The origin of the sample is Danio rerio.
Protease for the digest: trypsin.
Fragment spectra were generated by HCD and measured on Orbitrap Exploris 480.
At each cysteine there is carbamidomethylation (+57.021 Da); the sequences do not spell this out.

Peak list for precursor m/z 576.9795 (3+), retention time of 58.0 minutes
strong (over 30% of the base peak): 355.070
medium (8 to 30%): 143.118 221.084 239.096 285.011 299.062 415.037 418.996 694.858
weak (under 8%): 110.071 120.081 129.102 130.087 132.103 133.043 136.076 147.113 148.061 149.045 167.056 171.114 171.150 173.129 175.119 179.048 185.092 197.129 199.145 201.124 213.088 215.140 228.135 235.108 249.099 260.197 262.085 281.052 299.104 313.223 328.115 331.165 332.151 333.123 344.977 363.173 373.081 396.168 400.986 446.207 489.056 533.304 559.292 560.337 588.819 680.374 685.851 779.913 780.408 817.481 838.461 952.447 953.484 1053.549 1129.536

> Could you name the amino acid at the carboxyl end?
Lysine, K.

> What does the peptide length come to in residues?
16 residues long.

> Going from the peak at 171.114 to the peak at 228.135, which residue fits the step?
Gap 57.021: glycine (G), residue mass 57.021.

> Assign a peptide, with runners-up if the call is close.
AVGLPDDMIEKGKDIK
Chance of being right: 99%

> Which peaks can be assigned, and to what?
147.113 [y_1 +K]; 260.197 [y_2 +I]; 560.337 [y_5 +GKD]; 817.481 [y_7 +EK]; 588.819 [y_10^2 +DMI]; 694.858 [y_12^2 +PD]; 779.913 [y_14^2 +GL]; 171.114 [b_2 +AV]; 228.135 [b_3 +G]; 129.102 [y_1-H2O]; 130.087 [y_1-NH3]; 685.851 [y_12-H2O^2]; 143.118 [a_2]; 780.408 [y_14^2 isotope]

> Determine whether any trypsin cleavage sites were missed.
The chain stayed uncut after K11 and K13, which makes 2.

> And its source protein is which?
Fatty acid binding protein 1-B.1 (fabp1b.1, Q4VBT1), residues 21 to 36.